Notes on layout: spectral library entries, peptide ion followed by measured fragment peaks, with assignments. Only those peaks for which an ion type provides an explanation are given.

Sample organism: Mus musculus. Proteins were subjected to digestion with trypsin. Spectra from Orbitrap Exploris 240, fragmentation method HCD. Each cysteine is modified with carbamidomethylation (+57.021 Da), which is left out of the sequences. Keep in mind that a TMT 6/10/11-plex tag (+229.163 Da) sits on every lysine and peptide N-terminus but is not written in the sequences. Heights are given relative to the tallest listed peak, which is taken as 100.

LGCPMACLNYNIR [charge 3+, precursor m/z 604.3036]
133.043 = 33.9 <Imm-C(cam)>
136.076 = 26.2 <Imm-Y>
175.119 = 20.4 <y1>
230.170 = 100.0 <cleaved tag>
315.259 = 13.1 <a1>
343.254 = 25.1 <b1>
400.275 = 9.8 <b2>
532.312 = 11.3 <a3>
560.306 = 85.5 <b3>
565.309 = 8.8 <y4>
679.351 = 20.2 <y5>
788.396 = 13.7 <b5>
792.435 = 16.7 <y6>
859.435 = 11.7 <b6>
952.468 = 26.2 <y7>
1023.503 = 18.3 <y8>
ID confidence: confident, 99%

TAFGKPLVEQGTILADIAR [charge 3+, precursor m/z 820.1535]
120.081 = 8.9 <Imm-F>
158.092 = 9.1 <y1-NH3>
175.119 = 57.0 <y1>
229.129 = 11.3 <y2-NH3>
230.170 = 86.8 <cleaved tag>
246.156 = 10.0 <y2>
300.155 = 7.5 <internal LAD>
303.223 = 11.4 <a1>
331.218 = 25.6 <b1>
359.240 = 100.0 <y3>
402.255 = 23.8 <b2>
474.267 = 8.4 <y4>
482.305 = 57.7 <b5^2>
545.304 = 11.1 <y5>
549.324 = 17.5 <b3>
587.373 = 56.3 <b7^2>
606.345 = 11.7 <b4>
636.907 = 39.1 <b8^2>
658.388 = 18.9 <y6>
701.429 = 42.4 <b9^2>
765.459 = 18.1 <b10^2>
765.960 = 19.7 <b10^2 isotope>
771.472 = 11.3 <y7>
793.969 = 22.6 <b11^2>
814.150 = 15.0 <precursor-H2O^3>
814.482 = 25.0 <precursor-NH3^3>
835.485 = 19.5 <b12-H2O^2>
844.492 = 41.3 <b12^2>
872.519 = 8.6 <y8>
892.031 = 9.6 <b13-H2O^2>
901.035 = 21.3 <b13^2>
929.541 = 34.6 <y9>
955.569 = 10.4 <y16^2>
957.578 = 8.4 <b14^2>
958.078 = 11.2 <b14^2 isotope>
963.603 = 15.4 <b5>
1029.101 = 9.2 <y17^2>
1029.603 = 13.2 <y17^2 isotope>
1040.575 = 9.7 <y10-NH3>
1050.609 = 31.9 <b16^2>
1057.599 = 30.2 <y10>
1064.619 = 12.3 <y18^2>
1065.121 = 19.2 <y18^2 isotope>
1186.643 = 45.6 <y11>
1285.711 = 23.1 <y12>
1495.849 = 72.3 <y14>
ID confidence: confident, 99%

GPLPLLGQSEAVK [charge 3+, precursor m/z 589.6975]
143.118 = 3.6 <internal LG-CO>
171.112 = 5.0 <internal LG>
183.149 = 3.4 <internal PL-CO>
186.087 = 6.5 <internal GQ>
189.087 = 3.3 <internal SE-CO>
199.071 = 4.6 <internal SE-H2O>
211.144 = 3.4 <internal PL>
217.081 = 6.7 <internal SE>
230.170 = 22.5 <cleaved tag>
287.191 = 4.7 <b1>
288.119 = 4.1 <internal SEA>
299.170 = 3.4 <internal LGQ>
376.275 = 64.1 <y1>
469.333 = 13.3 <a3>
475.344 = 41.1 <y2>
497.328 = 81.3 <b3>
546.380 = 48.7 <y3>
594.380 = 5.7 <b4>
657.412 = 4.7 <y4-H2O>
675.423 = 23.5 <y4>
679.469 = 30.6 <a5>
707.464 = 100.0 <b5>
744.443 = 2.7 <y5-H2O>
762.454 = 34.8 <y5>
792.553 = 8.6 <a6>
820.549 = 23.8 <b6>
873.487 = 2.9 <y6-NH3>
877.569 = 17.3 <b7>
890.514 = 3.3 <y6>
929.522 = 2.9 <y7-H2O>
930.509 = 3.6 <y7-NH3>
947.534 = 10.6 <y7>
1005.630 = 4.7 <b8>
ID confidence: confident, 99%

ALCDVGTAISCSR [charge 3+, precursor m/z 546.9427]
112.087 = 3.4 <Imm-R-NH3>
133.043 = 8.3 <Imm-C(cam)>
158.092 = 7.8 <y1-NH3>
175.119 = 18.4 <y1>
230.170 = 39.8 <cleaved tag>
245.124 = 8.9 <y2-NH3>
248.070 = 3.9 <internal SC>
262.151 = 100.0 <y2>
301.207 = 6.5 <b1>
414.291 = 10.8 <b2>
422.182 = 3.6 <y3>
509.213 = 25.9 <y4>
574.321 = 8.3 <b3>
622.297 = 19.4 <y5>
689.348 = 62.5 <b4>
693.334 = 12.9 <y6>
788.416 = 6.6 <b5>
794.384 = 4.8 <y7>
833.393 = 10.7 <y8-H2O>
845.439 = 8.7 <b6>
851.403 = 13.6 <y8>
928.477 = 3.9 <b7-H2O>
ID confidence: confident, 99%

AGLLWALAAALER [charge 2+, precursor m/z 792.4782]
112.087 = 10.7 <Imm-R-NH3>
158.092 = 15.3 <y1-NH3>
159.091 = 25.5 <Imm-W>
175.119 = 67.6 <y1>
230.169 = 100.0 <cleaved tag>
273.212 = 13.9 <a1>
284.197 = 10.8 <internal GLL>
301.207 = 14.6 <b1>
358.229 = 13.2 <b2>
443.318 = 9.8 <a3>
471.313 = 24.3 <b3>
584.397 = 30.6 <b4>
770.480 = 14.6 <b5>
814.471 = 12.5 <y8>
841.514 = 36.4 <b6>
954.602 = 10.9 <b7>
1000.557 = 26.7 <y9>
1025.631 = 11.9 <b8>
1113.644 = 18.6 <y10>
1283.745 = 15.4 <y12>
1284.750 = 17.2 <y12 isotope>
ID confidence: confident, 99%

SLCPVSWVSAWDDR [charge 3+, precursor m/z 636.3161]
133.043 = 11.8 <Imm-C(cam)>
158.092 = 4.1 <y1-NH3>
159.092 = 80.1 <Imm-W>
169.097 = 2.9 <internal VS-H2O>
169.133 = 32.6 <internal PV-CO>
175.119 = 31.0 <y1>
187.108 = 3.1 <internal VS>
197.128 = 3.1 <internal PV>
230.169 = 6.1 <cleaved tag>
246.123 = 8.0 <internal SW-CO>
266.150 = 6.6 <internal PVS-H2O>
273.119 = 4.0 <y2-NH3>
274.118 = 11.3 <internal SW>
284.161 = 4.8 <internal PVS>
290.146 = 33.7 <y2>
302.114 = 2.8 <internal WD>
317.201 = 5.7 <b1>
388.146 = 4.7 <y3-NH3>
402.291 = 5.1 <a2>
405.172 = 3.9 <y3>
430.286 = 27.2 <b2>
460.182 = 2.3 <internal SAWD>
562.321 = 18.3 <a3>
574.225 = 4.0 <y4-NH3>
590.317 = 100.0 <b3>
591.253 = 9.5 <y4>
662.289 = 11.8 <y5>
687.369 = 4.0 <b4>
749.320 = 54.8 <y6>
758.443 = 9.2 <a5>
786.437 = 17.6 <b5>
845.474 = 4.0 <a6>
848.389 = 20.7 <y7>
855.459 = 24.7 <b6-H2O>
873.470 = 23.7 <b6>
1034.469 = 8.1 <y8>
1121.500 = 20.2 <y9>
ID confidence: confident, 99%